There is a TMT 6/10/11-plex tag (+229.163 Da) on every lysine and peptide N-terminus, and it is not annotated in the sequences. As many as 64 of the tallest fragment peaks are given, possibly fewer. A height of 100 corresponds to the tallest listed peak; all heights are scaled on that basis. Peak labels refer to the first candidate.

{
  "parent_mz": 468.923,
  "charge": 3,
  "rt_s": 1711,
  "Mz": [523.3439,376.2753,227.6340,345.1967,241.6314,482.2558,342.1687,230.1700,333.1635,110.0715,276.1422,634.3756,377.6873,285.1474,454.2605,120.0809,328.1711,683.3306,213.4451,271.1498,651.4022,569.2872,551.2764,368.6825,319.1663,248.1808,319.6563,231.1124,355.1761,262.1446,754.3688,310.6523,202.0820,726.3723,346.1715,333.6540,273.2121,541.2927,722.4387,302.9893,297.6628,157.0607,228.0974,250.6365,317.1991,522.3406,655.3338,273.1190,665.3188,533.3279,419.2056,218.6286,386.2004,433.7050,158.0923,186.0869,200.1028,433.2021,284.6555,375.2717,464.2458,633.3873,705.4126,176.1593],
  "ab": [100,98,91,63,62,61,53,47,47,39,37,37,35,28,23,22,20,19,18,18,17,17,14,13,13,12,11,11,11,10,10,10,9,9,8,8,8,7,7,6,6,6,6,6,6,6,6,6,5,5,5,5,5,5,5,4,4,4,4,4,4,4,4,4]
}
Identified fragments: 110.0715 is imm(H), 120.0809 is imm(F), 158.0923 is int(NA-CO), 186.0869 is int(NA), 200.1028 is int(AQ), 202.0820 is int(SN), 230.1700 is tag ion, 241.6314 is b2++, 273.1190 is int(SNA), 276.1422 is b3-H2O++, 285.1474 is b3++, 317.1991 is a1, 333.1635 is b4-H2O++, 333.6540 is b4-NH3++, 342.1687 is b4++, 345.1967 is b1, 368.6825 is b5-H2O++, 376.2753 is y1, 377.6873 is b5++, 433.2021 is b6-NH3++, 433.7050 is b6-NH3++ iso1, 454.2605 is a2, 464.2458 is b2-H2O, 482.2558 is b2, 523.3439 is y2, 541.2927 is a3, 551.2764 is b3-H2O, 569.2872 is b3, 633.3873 is y3-H2O, 634.3756 is y3-NH3, 651.4022 is y3, 655.3338 is a4, 665.3188 is b4-H2O, 683.3306 is b4, 705.4126 is y4-NH3, 722.4387 is y4, 726.3723 is a5, 754.3688 is b5
Possible peptides:
- DHSNAQFK [99%]
Mods: only the fixed ones
Molecular formula: C56[13C]8H99N15[15N]2O18
Calculated mass: 1403.7563 Da
Share of listed intensity explained: 75%
Bond coverage: 7 of 7
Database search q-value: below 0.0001
Order taken from the database: none

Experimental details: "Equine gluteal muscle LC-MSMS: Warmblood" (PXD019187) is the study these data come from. Material from Equus caballus was analysed. Sample conditions: strain: Warmblood; material: gluteus medius muscle; mixed groups: myofibrillar myopathy and control horses in one TMT10 set; extract: RIPA buffer protein extract, tryptic peptides. Digestion protease: trypsin. Instrument | Q Exactive HF.